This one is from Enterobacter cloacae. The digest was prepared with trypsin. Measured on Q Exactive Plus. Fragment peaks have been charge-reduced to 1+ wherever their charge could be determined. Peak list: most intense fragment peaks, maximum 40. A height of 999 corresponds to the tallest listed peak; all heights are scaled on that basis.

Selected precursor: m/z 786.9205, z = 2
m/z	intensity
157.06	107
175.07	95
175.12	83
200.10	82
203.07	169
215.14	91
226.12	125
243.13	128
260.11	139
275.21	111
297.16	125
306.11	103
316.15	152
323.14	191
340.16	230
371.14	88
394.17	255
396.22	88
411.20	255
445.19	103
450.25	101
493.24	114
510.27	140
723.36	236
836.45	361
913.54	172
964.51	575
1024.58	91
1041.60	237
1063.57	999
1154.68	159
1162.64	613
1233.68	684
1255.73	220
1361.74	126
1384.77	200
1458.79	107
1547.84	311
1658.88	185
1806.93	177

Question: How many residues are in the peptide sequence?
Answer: 14 residues.

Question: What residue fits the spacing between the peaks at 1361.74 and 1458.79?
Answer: For a gap of 97.05, the match is proline (P), with residue mass 97.05.

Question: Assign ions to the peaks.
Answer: y1 at 175.12, y4 at 450.25, y6 at 723.36, y7 at 836.45, y8 at 964.51, y9 at 1063.57, y10 at 1162.64, y11 at 1233.68, y12 at 1361.74, y13 at 1458.79, b3 at 340.16, b4 at 411.20, b5 at 510.27, b3-NH3 at 323.14, b4-NH3 at 394.17, b5-NH3 at 493.24, internal QA at 200.10, internal PQ at 226.12, internal PQA at 297.16, internal PQAV at 396.22

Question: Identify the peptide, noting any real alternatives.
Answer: NPQAVVQLC(cam)LGAFR (near certain, 99%)

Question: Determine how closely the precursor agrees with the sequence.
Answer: The calculated value is m/z 786.9194, and the resulting error is +1.4 ppm.